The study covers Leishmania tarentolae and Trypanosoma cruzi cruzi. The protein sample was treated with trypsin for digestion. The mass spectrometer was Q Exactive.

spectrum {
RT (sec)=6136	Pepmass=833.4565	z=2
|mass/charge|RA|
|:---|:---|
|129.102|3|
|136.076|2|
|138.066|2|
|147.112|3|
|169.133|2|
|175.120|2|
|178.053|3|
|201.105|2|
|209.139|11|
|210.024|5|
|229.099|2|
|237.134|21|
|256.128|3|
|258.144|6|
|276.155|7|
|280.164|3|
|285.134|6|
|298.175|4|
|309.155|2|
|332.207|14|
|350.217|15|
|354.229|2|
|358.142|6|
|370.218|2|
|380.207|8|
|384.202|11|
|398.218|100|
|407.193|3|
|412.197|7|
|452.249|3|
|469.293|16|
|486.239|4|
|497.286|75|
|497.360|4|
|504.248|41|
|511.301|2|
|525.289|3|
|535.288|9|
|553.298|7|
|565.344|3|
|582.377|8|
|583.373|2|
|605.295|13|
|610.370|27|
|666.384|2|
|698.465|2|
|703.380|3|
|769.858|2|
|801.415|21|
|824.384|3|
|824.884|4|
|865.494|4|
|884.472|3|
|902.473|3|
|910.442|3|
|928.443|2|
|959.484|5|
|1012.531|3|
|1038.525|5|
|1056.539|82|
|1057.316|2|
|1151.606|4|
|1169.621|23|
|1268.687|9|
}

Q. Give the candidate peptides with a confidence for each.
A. LFHVIPGTPVTPMEK, probability 99%

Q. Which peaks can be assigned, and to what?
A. 398.22: b3+, 1056.54: y10+, 497.29: b4+, 504.25: y4+, 610.37: b5+, 1169.62: y11+, 801.42: y7+, 237.13: HV internal, 469.29: a4+, 350.22: HVI internal, 605.30: y5+, 209.14: HV-CO internal, 384.20: FHV internal, 1268.69: y12+, 380.21: b3-H2O+, 582.38: a5+, 276.16: y2+, 553.30: PGTPVT internal, 358.14: PME internal, 258.14: y2-H2O+, 285.13: FH internal, 1038.53: y10-H2O+, 959.48: y9+, 1151.61: y11-H2O+, 298.18: TPV internal, 486.24: y4-H2O+, 865.49: b8+, 703.38: y13++, 280.16: TPV-H2O internal, 147.11: y1+, 452.25: PGTPV internal, 256.13: PGT internal, 129.10: y1-H2O+, 407.19: y3+, 229.10: PM internal, 201.11: PM-CO internal

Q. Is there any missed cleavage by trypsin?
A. The peptide contains none.

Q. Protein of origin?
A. Uncharacterized protein (C4B63_170g25, A0A2V2V664, Trypanosoma cruzi), residues 31 to 45 (other genes whose proteins hold it: 2).

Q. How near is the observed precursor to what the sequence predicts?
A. Error +1.5 ppm vs. calculated m/z 833.4553.

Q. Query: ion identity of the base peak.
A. You are looking at b3+ at m/z 398.218, which corresponds to the first 3 residues (LFH), charge 1+.